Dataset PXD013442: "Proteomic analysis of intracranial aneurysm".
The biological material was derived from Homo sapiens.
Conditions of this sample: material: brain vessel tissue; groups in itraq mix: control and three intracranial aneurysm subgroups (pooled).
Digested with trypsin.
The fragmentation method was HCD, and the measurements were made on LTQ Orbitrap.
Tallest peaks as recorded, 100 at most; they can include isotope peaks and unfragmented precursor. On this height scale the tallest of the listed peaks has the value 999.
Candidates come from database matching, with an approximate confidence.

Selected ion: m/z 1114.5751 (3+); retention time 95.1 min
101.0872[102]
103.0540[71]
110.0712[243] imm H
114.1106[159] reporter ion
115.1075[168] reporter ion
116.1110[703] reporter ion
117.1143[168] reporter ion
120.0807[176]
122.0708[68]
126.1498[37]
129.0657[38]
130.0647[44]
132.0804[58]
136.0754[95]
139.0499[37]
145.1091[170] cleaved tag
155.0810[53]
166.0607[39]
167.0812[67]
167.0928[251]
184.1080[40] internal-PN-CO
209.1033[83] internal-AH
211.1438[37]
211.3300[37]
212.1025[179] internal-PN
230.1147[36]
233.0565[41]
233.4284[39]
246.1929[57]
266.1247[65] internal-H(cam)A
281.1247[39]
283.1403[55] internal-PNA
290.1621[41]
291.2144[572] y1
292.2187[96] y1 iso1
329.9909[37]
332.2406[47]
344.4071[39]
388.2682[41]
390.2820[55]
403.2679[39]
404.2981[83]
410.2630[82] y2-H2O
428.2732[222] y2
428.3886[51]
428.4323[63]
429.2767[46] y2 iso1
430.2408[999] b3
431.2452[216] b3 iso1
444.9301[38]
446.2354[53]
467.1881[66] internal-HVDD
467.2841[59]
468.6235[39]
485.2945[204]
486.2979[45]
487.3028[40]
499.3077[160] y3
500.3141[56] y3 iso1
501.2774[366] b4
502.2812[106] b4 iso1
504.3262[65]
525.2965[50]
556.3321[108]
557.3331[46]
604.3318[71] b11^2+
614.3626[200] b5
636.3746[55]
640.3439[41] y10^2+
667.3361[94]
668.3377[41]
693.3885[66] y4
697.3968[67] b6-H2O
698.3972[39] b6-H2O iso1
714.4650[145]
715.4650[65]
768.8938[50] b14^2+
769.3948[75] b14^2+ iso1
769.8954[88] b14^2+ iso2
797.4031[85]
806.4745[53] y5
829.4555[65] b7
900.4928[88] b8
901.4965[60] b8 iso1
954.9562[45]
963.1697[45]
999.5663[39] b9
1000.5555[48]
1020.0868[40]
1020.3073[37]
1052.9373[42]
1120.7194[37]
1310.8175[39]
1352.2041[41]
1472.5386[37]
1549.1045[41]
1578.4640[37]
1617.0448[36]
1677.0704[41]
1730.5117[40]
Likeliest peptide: (itraq4)-VADALTNAVAHVDDMPNALSALSDLH(cam)AHK(itraq4)
Assignment confidence: tentative
Other candidates: (itraq4)-VADALTNAVAHVDDMPNALSALSDLHAH(cam)K(itraq4) [doubtful]
Measured neutral mass: 3340.703 Da